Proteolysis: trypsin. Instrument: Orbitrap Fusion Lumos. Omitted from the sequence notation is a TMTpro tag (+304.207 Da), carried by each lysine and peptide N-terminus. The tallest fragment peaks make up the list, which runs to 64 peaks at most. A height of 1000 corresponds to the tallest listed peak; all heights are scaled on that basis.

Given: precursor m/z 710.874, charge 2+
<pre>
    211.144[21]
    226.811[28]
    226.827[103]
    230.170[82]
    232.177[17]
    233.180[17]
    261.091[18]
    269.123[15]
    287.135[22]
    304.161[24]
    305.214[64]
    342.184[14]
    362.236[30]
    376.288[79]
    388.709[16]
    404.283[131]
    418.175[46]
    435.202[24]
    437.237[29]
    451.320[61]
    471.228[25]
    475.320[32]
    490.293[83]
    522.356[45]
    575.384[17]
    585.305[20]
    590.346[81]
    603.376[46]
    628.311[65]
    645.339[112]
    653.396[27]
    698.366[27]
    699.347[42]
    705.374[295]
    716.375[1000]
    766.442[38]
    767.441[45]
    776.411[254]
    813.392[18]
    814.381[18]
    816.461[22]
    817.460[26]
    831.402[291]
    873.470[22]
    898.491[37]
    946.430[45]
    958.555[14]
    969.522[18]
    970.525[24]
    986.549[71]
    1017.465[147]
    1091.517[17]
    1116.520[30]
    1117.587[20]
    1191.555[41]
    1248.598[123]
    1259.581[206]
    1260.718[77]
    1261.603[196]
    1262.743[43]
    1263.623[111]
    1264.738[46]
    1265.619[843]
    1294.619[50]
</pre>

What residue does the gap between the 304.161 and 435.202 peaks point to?
Taking the difference yields 131.041, in agreement with methionine (M), residue mass 131.040.

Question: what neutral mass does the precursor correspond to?
From (m/z − 1.00728) × 2 we get 1419.733 Da.

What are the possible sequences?
VADDAPLMER, almost certain, 99%

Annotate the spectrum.
PL internal (211.144), ME internal (261.091), y_2-NH3 (287.135), y_2 (304.161), intact tag (305.214), PLM internal (342.184), a_1 (376.288), b_1 (404.283), y_3-NH3 (418.175), y_3 (435.202), PLME internal (471.228), b_2 (475.320), b_3 (590.346), y_5-NH3 (628.311), y_5 (645.339), y_6-H2O (698.366), y_6-NH3 (699.347), b_4 (705.374), y_6 (716.375), b_5 (776.411), y_7-H2O (813.392), y_7-NH3 (814.381), y_7 (831.402), b_6 (873.470), y_8 (946.430), a_7 (958.555), b_7 (986.549), y_9 (1017.465), b_8 (1117.587)
Probably mixed in: GQIYMAK, charge 2, m/z 709.92; its peaks: y_1 (451.320), b_2 (490.293), y_2 (522.356), b_3 (603.376), y_3 (653.396), b_4 (766.442), y_4 (816.461)